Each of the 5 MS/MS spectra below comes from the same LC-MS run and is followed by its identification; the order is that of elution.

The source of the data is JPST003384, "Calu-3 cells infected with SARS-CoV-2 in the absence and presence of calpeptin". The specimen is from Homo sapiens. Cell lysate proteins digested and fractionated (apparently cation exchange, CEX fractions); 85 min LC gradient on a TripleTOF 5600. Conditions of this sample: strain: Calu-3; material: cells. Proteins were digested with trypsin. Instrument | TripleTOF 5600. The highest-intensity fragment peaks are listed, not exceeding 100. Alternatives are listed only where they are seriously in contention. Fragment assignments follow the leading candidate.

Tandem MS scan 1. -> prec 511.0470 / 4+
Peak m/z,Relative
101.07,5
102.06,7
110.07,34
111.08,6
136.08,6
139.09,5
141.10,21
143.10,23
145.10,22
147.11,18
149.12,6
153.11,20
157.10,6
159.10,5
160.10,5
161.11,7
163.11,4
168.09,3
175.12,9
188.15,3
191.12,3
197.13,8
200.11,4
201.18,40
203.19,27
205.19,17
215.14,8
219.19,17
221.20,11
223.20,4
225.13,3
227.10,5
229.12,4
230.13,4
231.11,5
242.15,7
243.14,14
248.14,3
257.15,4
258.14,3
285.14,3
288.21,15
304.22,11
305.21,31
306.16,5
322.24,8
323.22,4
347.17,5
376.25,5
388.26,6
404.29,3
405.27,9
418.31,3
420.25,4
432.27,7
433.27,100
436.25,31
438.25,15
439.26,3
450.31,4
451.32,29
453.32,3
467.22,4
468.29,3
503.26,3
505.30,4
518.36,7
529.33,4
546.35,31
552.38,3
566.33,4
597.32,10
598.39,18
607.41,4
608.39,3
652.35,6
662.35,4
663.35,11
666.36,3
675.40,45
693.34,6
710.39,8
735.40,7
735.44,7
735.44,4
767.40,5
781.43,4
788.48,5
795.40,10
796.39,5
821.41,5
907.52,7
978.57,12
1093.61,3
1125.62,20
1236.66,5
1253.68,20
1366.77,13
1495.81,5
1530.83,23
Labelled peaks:
* 433.27 = b1
* 675.40 = b3
* 305.21 = intact tag
* 546.35 = b2
* 451.32 = y1
* 1125.62 = y7
* 1253.68 = y8
* 1366.77 = y9
* 978.57 = y6
* 405.27 = a1
* 907.52 = y5
* 102.06 = imm. E
* 518.36 = a2
* 1236.66 = y8-17
* 788.48 = b4
* 347.17 = int(QFA)
* 1495.81 = y10
* 607.41 = y2
* 529.33 = b2-17
Best candidate: (+304.21)-QIEIQFAQGDRK(+304.21)
Est. probability: 99%
Mods: an iTRAQ 8-plex tag on the N-terminus and an iTRAQ 8-plex tag on K12 | Formula: C76[13C]14H149N25[15N]2O26 | Error: +0.6 ppm | Share of listed intensity explained: 34% | Order taken from the database: Q8-D10

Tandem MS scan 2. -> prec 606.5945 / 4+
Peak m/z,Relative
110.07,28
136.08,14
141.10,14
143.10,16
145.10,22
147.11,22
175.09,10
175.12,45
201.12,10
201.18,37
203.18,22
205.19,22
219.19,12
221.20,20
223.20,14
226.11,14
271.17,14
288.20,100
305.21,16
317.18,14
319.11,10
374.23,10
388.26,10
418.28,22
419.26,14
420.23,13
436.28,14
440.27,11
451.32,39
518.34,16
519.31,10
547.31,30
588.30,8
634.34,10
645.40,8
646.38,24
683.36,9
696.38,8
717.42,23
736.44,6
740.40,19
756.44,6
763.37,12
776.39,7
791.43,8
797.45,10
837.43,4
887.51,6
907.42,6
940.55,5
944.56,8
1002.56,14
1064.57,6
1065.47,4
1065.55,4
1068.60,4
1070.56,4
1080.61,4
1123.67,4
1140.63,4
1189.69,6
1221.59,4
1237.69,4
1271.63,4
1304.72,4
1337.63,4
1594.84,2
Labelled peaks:
* 175.12 = y1
* 547.31 = b2
* 646.38 = b3
* 717.42 = b4
* 740.40 = y10(2+)
* 305.21 = intact tag
* 419.26 = b1
* 797.45 = y11(2+)
* 683.36 = y9-17(2+)
* 944.56 = b6
* 940.55 = y5
* 1237.69 = y8-17
Best candidate: (+304.21)-NQVALNPQNTVFDAK(+304.21)R
Est. probability: 99%
Mods: an iTRAQ 8-plex tag on the N-terminus and an iTRAQ 8-plex tag on K15 | Formula: C92[13C]14H175N31[15N]2O31 | Error: -2.2 ppm | Share of listed intensity explained: 22% | Taxon: Homo sapiens | Order taken from the database: P7-V11, F12-K15

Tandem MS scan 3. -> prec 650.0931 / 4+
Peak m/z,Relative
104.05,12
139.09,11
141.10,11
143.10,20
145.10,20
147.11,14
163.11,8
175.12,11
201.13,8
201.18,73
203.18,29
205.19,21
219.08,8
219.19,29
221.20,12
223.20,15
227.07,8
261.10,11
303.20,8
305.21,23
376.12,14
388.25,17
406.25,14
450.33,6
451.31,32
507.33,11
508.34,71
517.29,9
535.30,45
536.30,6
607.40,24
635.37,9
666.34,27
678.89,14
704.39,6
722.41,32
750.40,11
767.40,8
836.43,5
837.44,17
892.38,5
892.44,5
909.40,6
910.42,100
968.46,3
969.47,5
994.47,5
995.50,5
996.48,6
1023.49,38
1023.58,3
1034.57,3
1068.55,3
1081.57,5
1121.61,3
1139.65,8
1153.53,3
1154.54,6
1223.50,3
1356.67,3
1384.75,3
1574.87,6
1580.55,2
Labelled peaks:
* 910.42 = b5
* 508.34 = y2
* 535.30 = b2
* 1023.49 = b6
* 722.41 = y8(2+)
* 666.34 = b3
* 406.25 = b1
* 678.89 = y7(2+)
* 104.05 = imm. M
* 635.37 = int(SK(+304.21)D)
* 517.29 = b2-18
* 1574.87 = y9
* 1154.54 = b7
* 995.50 = a6
Best candidate: (+304.21)-TEMEDLMSSK(+304.21)DDVGK(+304.21)
Est. probability: 99%
Mods: an iTRAQ 8-plex tag on the N-terminus, an iTRAQ 8-plex tag on K10 and an iTRAQ 8-plex tag on K15 | Formula: C88[13C]21H185N26[15N]3O38S2 | Error: -2.3 ppm | Share of listed intensity explained: 41% | Taxon: Homo sapiens | Order taken from the database: E4-D5, S9-V13, G14-K15

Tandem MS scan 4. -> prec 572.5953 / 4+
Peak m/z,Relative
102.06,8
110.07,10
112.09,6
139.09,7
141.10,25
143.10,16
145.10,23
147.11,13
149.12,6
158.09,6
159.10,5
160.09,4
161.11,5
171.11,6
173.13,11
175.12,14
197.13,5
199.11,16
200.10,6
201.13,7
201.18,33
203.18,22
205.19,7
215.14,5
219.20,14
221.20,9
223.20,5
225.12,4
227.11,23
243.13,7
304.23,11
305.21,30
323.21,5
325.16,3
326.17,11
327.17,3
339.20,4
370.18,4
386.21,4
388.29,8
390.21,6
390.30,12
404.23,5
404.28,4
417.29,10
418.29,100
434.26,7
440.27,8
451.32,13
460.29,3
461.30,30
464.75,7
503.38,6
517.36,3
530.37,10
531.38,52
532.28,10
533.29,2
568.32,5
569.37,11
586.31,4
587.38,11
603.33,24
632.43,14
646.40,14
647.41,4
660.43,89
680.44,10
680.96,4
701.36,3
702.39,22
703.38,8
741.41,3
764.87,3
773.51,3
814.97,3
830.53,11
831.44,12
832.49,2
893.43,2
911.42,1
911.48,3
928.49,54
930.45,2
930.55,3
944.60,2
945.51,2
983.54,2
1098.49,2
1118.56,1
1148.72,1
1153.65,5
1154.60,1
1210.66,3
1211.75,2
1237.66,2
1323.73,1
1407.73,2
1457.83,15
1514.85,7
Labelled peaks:
* 418.29 = b1
* 660.43 = b3
* 928.49 = y8
* 531.38 = b2
* 305.21 = intact tag
* 603.33 = y5
* 702.39 = y6
* 1457.83 = y10
* 175.12 = y1
* 632.43 = a3
* 390.30 = a1
* 831.44 = y7
* 587.38 = int(GPK(+304.21))
* 326.17 = int(PEV)
* 830.53 = b5
* 532.28 = y4
* 680.44 = b7(2+)
* 1514.85 = y11
* 243.13 = int(LE)
* 464.75 = y8(2+)
* 158.09 = y1-17
* 171.11 = int(LG)
* 503.38 = a2
* 200.10 = int(AQ)
* 112.09 = imm. R-17
* 215.14 = int(LE-28)
* 404.23 = y3
* 225.12 = int(LE-18)
* 586.31 = y5-17
* 773.51 = b4
Best candidate: (+304.21)-LLELGPK(+304.21)PEVAQQTR
Est. probability: 99%
Mods: an iTRAQ 8-plex tag on the N-terminus and an iTRAQ 8-plex tag on K7 | Formula: C88[13C]14H175N27[15N]2O29 | Error: +0.0 ppm | Share of listed intensity explained: 53% | Taxon: Homo sapiens | Order taken from the database: P6-K7, Q13-T14

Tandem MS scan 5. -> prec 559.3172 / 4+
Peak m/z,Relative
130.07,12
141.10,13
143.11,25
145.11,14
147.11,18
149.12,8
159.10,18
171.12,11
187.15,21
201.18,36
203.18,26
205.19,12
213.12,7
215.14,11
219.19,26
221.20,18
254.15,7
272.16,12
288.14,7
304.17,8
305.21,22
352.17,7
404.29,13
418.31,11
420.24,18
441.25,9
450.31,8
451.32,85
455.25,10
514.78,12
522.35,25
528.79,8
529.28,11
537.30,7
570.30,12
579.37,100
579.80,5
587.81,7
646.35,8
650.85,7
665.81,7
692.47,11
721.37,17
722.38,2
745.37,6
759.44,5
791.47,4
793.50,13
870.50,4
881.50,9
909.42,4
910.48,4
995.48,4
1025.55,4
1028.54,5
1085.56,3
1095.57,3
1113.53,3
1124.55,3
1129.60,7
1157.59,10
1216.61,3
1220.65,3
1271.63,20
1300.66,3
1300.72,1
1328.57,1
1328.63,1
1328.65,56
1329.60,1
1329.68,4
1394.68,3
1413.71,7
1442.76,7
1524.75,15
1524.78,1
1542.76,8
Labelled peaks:
* 579.37 = y3
* 451.32 = y1
* 1328.65 = b9
* 522.35 = y2
* 1271.63 = b8
* 420.24 = b1
* 721.37 = b10(2+)
* 793.50 = y5
* 570.30 = b7-18(2+)
* 692.47 = y4
* 1157.59 = b7
* 455.25 = b5(2+)
* 1542.76 = b11
* 352.17 = int(GFF)
* 745.37 = b4-17
* 1300.66 = a9
* 1524.78 = b11-18
Best candidate: (+304.21)-DREGFFTNGLTLGAK(+304.21)
Est. probability: 99%
Mods: an iTRAQ 8-plex tag on the N-terminus and an iTRAQ 8-plex tag on K15 | Formula: C86[13C]14H160N26[15N]2O29 | Error: +3.6 ppm | Share of listed intensity explained: 42% | Taxon: Homo sapiens | Order taken from the database: R2-F5, F6-T7